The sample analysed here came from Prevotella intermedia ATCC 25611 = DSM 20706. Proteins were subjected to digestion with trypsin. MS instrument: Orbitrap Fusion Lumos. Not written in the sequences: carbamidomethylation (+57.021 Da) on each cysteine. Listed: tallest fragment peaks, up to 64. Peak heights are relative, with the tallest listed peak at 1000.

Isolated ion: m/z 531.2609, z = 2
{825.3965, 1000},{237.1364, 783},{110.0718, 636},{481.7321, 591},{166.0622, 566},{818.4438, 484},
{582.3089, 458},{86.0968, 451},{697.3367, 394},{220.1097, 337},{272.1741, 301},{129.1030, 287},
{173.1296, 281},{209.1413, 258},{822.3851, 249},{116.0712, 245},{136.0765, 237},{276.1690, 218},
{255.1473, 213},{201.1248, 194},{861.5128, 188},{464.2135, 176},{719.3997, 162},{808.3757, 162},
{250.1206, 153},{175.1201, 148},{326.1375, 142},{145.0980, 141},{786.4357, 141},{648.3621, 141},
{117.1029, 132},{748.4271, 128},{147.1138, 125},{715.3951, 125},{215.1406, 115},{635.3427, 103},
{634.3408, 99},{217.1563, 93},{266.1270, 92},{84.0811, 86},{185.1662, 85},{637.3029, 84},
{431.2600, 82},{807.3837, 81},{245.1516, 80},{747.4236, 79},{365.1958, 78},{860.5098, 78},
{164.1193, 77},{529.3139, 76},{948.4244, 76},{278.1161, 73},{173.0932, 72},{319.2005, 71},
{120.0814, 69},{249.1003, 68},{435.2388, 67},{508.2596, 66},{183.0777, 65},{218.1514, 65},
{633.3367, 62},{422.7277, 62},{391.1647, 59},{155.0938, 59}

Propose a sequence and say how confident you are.
VHQDFYPR (prob. 0.99)

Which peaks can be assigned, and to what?
* 110.0718 = H immonium
* 120.0814 = F immonium
* 136.0765 = Y immonium
* 175.1201 = y_1
* 209.1413 = a_2
* 237.1364 = b_2
* 255.1473 = y_2-NH3
* 266.1270 = int HQ
* 272.1741 = y_2
* 365.1958 = b_3
* 391.1647 = int QDF
* 435.2388 = y_3
* 481.7321 = y_7^2
* 582.3089 = y_4
* 697.3367 = y_5
* 807.3837 = y_6-H2O
* 808.3757 = y_6-NH3
* 825.3965 = y_6

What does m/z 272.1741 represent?
At m/z 272.1741 the ion is y_2, which denotes the last 2 residues (PR), charge 1+.

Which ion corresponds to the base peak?
The ion at m/z 825.3965 is y_6, corresponding to the last 6 residues (QDFYPR), charge 1+.